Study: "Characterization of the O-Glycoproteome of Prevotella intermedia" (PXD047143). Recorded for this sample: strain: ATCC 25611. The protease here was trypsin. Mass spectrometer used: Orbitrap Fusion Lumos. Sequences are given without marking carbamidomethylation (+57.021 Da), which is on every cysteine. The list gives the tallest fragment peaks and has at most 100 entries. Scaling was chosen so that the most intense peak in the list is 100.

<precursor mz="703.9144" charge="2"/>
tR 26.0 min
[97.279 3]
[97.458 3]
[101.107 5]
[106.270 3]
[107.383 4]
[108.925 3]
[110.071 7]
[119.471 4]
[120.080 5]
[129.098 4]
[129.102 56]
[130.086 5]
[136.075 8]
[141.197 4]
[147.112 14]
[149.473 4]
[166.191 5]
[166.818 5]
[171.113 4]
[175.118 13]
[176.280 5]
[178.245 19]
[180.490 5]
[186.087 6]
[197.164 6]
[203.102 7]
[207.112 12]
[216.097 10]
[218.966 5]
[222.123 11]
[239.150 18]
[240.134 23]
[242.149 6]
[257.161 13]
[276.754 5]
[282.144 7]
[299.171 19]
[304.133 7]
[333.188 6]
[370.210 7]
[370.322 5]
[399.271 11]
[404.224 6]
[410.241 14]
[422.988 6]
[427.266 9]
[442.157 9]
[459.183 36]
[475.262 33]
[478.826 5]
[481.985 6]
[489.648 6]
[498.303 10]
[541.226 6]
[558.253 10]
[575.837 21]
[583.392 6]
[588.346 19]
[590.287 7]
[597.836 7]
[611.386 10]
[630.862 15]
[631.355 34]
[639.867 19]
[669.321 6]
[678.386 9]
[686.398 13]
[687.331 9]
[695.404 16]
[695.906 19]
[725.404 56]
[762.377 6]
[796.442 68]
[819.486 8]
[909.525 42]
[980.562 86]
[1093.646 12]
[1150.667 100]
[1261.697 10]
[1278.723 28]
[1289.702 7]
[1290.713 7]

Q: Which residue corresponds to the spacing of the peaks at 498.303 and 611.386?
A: The residue mass of leucine or isoleucine (L/I) is 113.084, which matches the gap of 113.083.

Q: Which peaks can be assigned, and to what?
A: 101.107 -> a1; 110.071 -> immonium H; 171.113 -> GI internal; 175.118 -> y1; 186.087 -> QG internal; 239.150 -> b2-H2O; 240.134 -> b2-NH3; 242.149 -> GIA internal; 257.161 -> b2; 299.171 -> QGI internal; 333.188 -> y3; 370.210 -> QGIA internal; 399.271 -> a4; 404.224 -> y4; 410.241 -> b8(2+); 427.266 -> b4; 475.262 -> y5; 498.303 -> b5; 575.837 -> y12(2+); 583.392 -> a6; 588.346 -> y6; 611.386 -> b6; 630.862 -> y13-H2O(2+); 631.355 -> y13-NH3(2+); 639.867 -> y13(2+); 695.404 -> p-NH3(2+); 695.906 -> p-NH3(2+) M+1; 725.404 -> y7; 796.442 -> y8; 819.486 -> b8; 909.525 -> y9; 980.562 -> y10; 1093.646 -> y11; 1150.667 -> y12; 1261.697 -> y13-NH3; 1278.723 -> y13

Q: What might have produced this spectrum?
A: KQGIALAHIAAGTR
Confidence in the match: very strong